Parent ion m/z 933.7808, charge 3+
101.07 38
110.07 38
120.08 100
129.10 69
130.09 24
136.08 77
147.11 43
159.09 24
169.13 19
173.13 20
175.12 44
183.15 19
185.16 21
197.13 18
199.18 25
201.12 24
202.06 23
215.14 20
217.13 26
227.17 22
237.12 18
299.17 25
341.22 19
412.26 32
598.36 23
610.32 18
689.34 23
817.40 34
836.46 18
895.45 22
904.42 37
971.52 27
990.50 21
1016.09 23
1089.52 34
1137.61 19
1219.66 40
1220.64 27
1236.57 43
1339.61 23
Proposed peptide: SGPFGQIFRPDN[+0.9840]FVFGQSGAGNNWAK, favoured / SGPFGQLFRPDN[+0.9840]FVFGQSGAGNNWAK, outside chance
Peaks accounted for (top candidate):
  120.08 imm. F
  129.10 y1-H2O+
  147.11 y1+
  1236.57 y12+
  101.07 imm. Q
  904.42 y9+
  1089.52 y11+
  817.40 y8+
  299.17 internal GQI
  159.09 imm. W
  130.09 y1-NH3+
  201.12 y2-NH3+
  689.34 y6+
  990.50 b9+

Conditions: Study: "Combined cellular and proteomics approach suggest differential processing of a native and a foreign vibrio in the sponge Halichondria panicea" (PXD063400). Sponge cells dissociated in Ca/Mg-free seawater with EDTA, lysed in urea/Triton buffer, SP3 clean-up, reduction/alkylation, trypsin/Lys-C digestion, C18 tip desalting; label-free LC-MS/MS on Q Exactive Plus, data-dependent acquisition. Conditions of this sample: organism: Halichondria panicea; material: dissociated sponge cells. The proteins underwent trypsin digestion. Instrument: Q Exactive Plus, HCD.